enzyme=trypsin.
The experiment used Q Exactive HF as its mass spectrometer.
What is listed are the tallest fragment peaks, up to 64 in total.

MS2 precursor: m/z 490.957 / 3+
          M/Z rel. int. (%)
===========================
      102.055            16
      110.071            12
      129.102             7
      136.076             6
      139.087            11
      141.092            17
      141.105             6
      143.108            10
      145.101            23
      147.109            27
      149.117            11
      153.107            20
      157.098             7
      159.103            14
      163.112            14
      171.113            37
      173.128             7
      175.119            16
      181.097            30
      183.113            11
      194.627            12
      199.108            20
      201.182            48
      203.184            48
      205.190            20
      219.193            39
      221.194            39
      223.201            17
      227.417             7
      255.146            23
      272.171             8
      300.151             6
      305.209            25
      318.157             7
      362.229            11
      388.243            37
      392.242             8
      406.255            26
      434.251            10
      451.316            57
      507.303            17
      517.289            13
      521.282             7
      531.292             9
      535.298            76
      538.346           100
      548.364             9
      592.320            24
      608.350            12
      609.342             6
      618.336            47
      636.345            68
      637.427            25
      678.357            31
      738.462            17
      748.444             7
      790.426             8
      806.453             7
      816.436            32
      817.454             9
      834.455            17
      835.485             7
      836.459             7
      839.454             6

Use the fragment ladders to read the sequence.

For precursor m/z 490.957 and charge 3+: neutral mass 1469.849 Da.

y ions in order from the C-terminus, measured from water plus a proton (19.018):
y1 451.316: +432.298 = K(+304.21)
y2 538.346: +87.030 = S
y4 738.462: +200.116 = a gap that fits L/I + S, or T + V (order open)
Between the last y ion and the whole peptide (MH+): 732.39 = a gap of unknown composition

The b series goes from the N-terminus, and its starting value is a proton (1.007):
b1 406.255: +405.248 = T with the terminal +304.21
b2 535.298: +129.043 = E
b3 636.345: +101.047 = T
b5 834.455: +198.110 = a gap that fits P + T (order open)
Delta (MH+ - H2O - last b): 618.39 = a gap that fits K(+304.21) + W (order open)

Across the two ladders, b 636.345 to the complement of y 738.462: 97.06 = P
Across the two ladders, b 834.455 to the complement of y 738.462: 101.05 = T
Across the two ladders, b 834.455 to the complement of y 538.346: 99.06 = V

(+304.21)-TETPTVSK(+304.21) matches; calculated mass 1469.855 Da.

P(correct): 99%
Explained peaks: 451.316 (y(1) +K(+304.21)) | 538.346 (y(2) +S) | 738.462 (y(4) +TV) | 406.255 (b(1) +(+304.21)-T) | 535.298 (b(2) +E) | 636.345 (b(3) +T) | 834.455 (b(5) +PT) | 517.289 (b(2)-H2O) | 618.336 (b(3)-H2O) | 816.436 (b(5)-H2O) | 507.303 (a(2)) | 608.350 (a(3)) | 806.453 (a(5)) | 300.151 (internal TPT) | 102.055 (Imm-E) | 305.209 (tag ion)